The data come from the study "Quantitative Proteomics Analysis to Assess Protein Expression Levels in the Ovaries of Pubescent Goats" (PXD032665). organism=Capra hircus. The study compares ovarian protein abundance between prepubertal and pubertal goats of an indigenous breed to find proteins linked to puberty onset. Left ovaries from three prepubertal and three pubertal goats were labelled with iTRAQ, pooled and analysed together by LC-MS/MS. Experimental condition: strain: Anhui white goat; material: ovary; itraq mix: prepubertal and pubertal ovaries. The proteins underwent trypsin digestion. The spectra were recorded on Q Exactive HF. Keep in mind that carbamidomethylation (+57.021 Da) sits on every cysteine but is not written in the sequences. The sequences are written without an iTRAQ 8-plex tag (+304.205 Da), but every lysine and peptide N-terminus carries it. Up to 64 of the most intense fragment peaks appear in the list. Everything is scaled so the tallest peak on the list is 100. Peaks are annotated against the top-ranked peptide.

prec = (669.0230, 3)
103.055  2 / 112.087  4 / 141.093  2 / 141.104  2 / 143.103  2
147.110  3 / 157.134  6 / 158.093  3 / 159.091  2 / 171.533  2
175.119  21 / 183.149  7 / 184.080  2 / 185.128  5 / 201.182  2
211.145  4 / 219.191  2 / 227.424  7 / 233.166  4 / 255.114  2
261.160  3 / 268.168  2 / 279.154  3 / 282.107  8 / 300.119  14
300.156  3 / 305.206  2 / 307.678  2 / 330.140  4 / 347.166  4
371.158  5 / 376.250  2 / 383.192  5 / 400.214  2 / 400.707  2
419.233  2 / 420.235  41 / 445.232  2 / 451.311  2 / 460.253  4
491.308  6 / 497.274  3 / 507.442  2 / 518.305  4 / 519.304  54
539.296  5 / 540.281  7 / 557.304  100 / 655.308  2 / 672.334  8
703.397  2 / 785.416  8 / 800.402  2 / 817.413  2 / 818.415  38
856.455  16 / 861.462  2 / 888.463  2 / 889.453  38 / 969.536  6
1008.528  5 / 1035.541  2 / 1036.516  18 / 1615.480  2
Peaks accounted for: 112.087 (Imm-R-NH3), 157.134 (internal IA-CO), 158.093 (y1-NH3), 175.119 (y1), 183.149 (internal PL-CO), 185.128 (internal IA), 211.145 (internal PL), 233.166 (internal FI-CO), 261.160 (internal FI), 268.168 (internal PLG), 279.154 (y5^2), 282.107 (internal PSD-H2O), 300.119 (internal PSD), 300.156 (internal ALD), 330.140 (y3-NH3), 347.166 (y3), 371.158 (internal PSDA), 383.192 (internal DPLG), 420.235 (b1), 460.253 (y4), 491.308 (a2), 519.304 (b2), 539.296 (y5-H2O), 540.281 (y5-NH3), 557.304 (y5), 655.308 (y6-NH3), 672.334 (y6), 703.397 (b4), 785.416 (y7), 800.402 (b5-H2O), 818.415 (b5), 856.455 (y8), 861.462 (a6), 889.453 (b6), 969.536 (y9), 1008.528 (a7), 1036.516 (b7)
First choice: DVPSDAFIALDPLGDR [firm]
Modifications: only the fixed ones
Elemental formula: C82[13C]7H141N22[15N]O29
Monoisotopic mass: 2004.0471 Da
Cleavages seen: 13 of 15
Precursor neutral mass: 2004.047 Da
Residues the ladder does not order: P3-S4, G14-D15